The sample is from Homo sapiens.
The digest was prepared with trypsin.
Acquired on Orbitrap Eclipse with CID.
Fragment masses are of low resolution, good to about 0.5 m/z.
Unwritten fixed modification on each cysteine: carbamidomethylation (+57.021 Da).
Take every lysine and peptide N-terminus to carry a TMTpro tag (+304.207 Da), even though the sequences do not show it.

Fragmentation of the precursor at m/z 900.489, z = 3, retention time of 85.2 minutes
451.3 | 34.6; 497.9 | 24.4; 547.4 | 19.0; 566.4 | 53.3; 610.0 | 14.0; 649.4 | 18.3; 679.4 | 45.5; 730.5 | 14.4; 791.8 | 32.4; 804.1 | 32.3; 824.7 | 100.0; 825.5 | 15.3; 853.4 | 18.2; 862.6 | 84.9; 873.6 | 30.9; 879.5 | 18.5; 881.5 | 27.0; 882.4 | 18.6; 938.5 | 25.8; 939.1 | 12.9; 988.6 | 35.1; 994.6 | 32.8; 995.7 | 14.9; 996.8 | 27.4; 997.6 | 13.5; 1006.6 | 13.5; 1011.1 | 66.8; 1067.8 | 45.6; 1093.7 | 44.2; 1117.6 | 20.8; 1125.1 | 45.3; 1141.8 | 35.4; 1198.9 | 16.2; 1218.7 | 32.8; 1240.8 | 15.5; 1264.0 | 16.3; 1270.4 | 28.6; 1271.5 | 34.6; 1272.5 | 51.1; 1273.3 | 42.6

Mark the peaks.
{"y(1)": 451.3, "y(2)": 566.4, "y(3)": 679.4, "y(5)": 873.6, "y(6)": 988.6, "y(7)": 1117.6, "y(8)": 1218.7, "y(8)²⁺": 610.0, "y(11)²⁺": 730.5, "y(12)²⁺": 804.1, "y(13)²⁺": 853.4, "y(15)²⁺": 938.5, "y(19)²⁺": 1141.8, "b(6)": 881.5, "b(7)": 994.6, "b(7)²⁺": 497.9, "b(8)": 1093.7, "b(8)²⁺": 547.4, "b(9)": 1240.8, "b(10)²⁺": 649.4, "b(13)²⁺": 791.8, "b(17)²⁺": 1011.1, "b(18)²⁺": 1067.8, "b(19)²⁺": 1125.1, "b(6) iso1": 882.4, "b(7) iso1": 995.7}

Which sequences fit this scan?
LYGADGLVFGALTEDGHIDK
Conf.: 99%

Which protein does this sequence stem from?
Copper homeostasis protein cutC homolog (CUTC, Q9NTM9), residues 108 to 127.

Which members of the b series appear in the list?
b6, b7, b8, b9, b10, b13, b17, b18 and b19.

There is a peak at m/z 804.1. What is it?
What appears at m/z 804.1 is y(12)²⁺, namely the last 12 residues (FGALTEDGHIDK), charge 2+.

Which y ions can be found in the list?
y1, y2, y3, y5, y6, y7, y8, y11, y12, y13, y15 and y19.